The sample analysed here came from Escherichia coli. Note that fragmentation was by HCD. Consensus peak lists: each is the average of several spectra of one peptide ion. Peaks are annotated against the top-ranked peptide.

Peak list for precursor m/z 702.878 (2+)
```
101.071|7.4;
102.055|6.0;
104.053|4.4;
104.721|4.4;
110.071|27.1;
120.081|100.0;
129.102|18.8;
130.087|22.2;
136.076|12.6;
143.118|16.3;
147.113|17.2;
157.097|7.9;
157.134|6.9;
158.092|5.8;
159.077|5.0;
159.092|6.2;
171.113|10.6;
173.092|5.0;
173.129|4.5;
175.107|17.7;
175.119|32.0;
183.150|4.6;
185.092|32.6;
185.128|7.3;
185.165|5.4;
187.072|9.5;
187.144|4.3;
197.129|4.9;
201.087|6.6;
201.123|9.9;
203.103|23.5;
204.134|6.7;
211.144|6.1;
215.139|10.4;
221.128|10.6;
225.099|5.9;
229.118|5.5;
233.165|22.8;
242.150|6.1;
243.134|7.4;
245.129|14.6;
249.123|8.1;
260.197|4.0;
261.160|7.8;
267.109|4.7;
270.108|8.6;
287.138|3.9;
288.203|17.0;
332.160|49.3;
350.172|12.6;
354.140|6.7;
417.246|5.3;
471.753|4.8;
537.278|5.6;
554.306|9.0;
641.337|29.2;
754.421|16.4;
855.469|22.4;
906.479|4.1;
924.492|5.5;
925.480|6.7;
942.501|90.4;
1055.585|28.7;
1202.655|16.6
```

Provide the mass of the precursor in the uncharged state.
Result 1403.741 Da; calc: (m/z − 1.00728) × 2.

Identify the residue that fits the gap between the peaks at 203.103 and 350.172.
A gap of 147.069 fits phenylalanine (F), residue mass 147.068.

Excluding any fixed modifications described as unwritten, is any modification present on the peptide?
No modifications to list.

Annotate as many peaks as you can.
175.119 → y1
288.203 → y2
417.246 → y3
554.306 → y4
641.337 → y5
754.421 → y6
855.469 → y7
942.501 → y8
471.753 → y8 2+
1055.585 → y9
1202.655 → y10
203.103 → b2
350.172 → b3
158.092 → y1-NH3
537.278 → y4-NH3
924.492 → y8-H2O
925.480 → y8-NH3
185.092 → b2-H2O
332.160 → b3-H2O
175.107 → a2
173.129 → internal IS-CO
187.144 → internal TI-CO
197.129 → internal TI-H2O
201.123 → internal IS
215.139 → internal TI
221.128 → internal TF-CO
225.099 → internal SH
233.165 → internal FI-CO
243.134 → internal EL
249.123 → internal TF
261.160 → internal FI
267.109 → internal HE
354.140 → internal SHE
102.055 → E immonium
110.071 → H immonium
120.081 → F immonium

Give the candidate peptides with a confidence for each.
TTFISTISHELR
Posterior probability: 99%